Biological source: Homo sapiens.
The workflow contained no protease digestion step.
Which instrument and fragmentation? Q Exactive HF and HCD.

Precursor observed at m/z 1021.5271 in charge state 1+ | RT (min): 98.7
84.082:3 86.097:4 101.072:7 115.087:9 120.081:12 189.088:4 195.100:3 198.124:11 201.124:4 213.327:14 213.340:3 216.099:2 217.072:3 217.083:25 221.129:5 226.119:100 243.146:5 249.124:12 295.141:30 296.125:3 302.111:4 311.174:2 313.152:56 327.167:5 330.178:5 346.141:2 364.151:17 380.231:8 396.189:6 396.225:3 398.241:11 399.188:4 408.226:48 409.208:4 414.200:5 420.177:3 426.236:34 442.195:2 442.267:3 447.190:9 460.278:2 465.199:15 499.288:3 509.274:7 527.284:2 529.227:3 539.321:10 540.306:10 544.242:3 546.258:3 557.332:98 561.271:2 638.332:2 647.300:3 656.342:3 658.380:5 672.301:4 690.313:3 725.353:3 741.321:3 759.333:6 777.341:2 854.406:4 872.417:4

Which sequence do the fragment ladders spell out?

At charge 1+, a precursor m/z of 1021.5271 gives a neutral mass of 1020.520 Da.

y ions: C-terminus first, starting mass water plus a proton (19.018):
y? 460.278: +441.260 = a gap of unknown composition
y? 557.332: +97.054 = P
y? 658.380: +101.048 = T
From the last y ion to the whole peptide (MH+): 363.15 = a gap of unknown composition

b series, reading in from the N-terminus, initial value a proton (1.007):
b2 217.083: +216.076 = a gap that may be C + L/I, or D + T, or E + S (this step gives no order)
b3 364.151: +147.068 = F
b4 465.199: +101.048 = T
b6 690.313: +225.114 = a gap that may be P + Q (this step gives no order)
b7 777.341: +87.028 = S
Delta (MH+ - H2O - last b): 226.18 = perhaps L/I + L/I

Across the two ladders, b 690.313 to the complement of y 460.278: 128.06 = Q

These singly charged ions give only part of the sequence: <gap 216.076>FTPQS<gap 226.18>.

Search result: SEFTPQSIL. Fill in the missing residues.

Gap 216.076 -> SE (216.075)
Gap 226.18 -> IL (226.168)
The whole peptide comes to 1020.513 Da, against 1020.520 measured.

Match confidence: almost certain, 99%
Assigned peaks: Imm-L/I (86.097) | Imm-Q (101.072) | Imm-F (120.081) | a2+ (189.088) | b2+ (217.083) | int PQS-H2O (295.141) | int PQS (313.152) | int TPQ (327.167) | b3+ (364.151) | int TPQS (414.200) | int PQSI (426.236) | y4-H2O+ (442.267) | b4-H2O+ (447.190) | y4+ (460.278) | b4+ (465.199) | y5-H2O+ (539.321) | y5-NH3+ (540.306) | b5-H2O+ (544.242) | y5+ (557.332) | y6+ (658.380) | b6-H2O+ (672.301) | b6+ (690.313) | b7-H2O+ (759.333) | b7+ (777.341) | b8-H2O+ (872.417)